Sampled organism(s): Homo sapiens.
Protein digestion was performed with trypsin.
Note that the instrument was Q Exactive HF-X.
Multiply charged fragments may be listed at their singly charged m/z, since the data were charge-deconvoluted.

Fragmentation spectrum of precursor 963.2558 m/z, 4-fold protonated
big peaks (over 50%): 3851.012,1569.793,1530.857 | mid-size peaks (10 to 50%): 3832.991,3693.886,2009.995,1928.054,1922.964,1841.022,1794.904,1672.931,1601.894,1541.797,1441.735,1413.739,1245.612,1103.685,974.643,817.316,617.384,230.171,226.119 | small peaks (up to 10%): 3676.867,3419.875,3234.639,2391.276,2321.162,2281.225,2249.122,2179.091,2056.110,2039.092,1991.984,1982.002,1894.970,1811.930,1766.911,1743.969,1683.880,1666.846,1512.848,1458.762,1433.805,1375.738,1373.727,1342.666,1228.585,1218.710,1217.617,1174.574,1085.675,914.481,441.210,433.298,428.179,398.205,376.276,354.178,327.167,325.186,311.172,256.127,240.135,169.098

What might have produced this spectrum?
(ac)-MEEGGRDK(tmt)APVQPQQSPAAAPGGTDEK(tmt)PSGK(tmt), probability 0.99

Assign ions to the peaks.
y1 (376.276), y2 (433.298), y4 (617.384), y5 (974.643), y6 (1103.685), y7 (1218.710), y10 (1433.805), y11 (1530.857), y12 (1601.894), y13 (1672.931), y14 (1743.969), y15 (1841.022), y16 (1928.054), y17 (2056.110), y19 (2281.225), b7 (817.316), b8 (1174.574), b9 (1245.612), b10 (1342.666), b11 (1441.735), b12 (1569.793), b13 (1666.846), b14 (1794.904), b15 (1922.964), b16 (2009.995), b19 (2249.122), y6-H2O (1085.675), y11-H2O (1512.848), y17-NH3 (2039.092), y20-H2O (2391.276), b9-NH3 (1228.585), b16-H2O (1991.984), a9 (1217.617), a11 (1413.739), a12 (1541.797), a14 (1766.911), a15 (1894.970), a16 (1982.002), int(AP) (169.098), int(QP) (226.119), int(PAA) (240.135), int(PAAA) (311.172), int(PVQ) (325.186), int(SPAA) (327.167), int(QPQ) (354.178), int(PGGTD) (428.179), int(PQQS) (441.210), intact tag (230.171)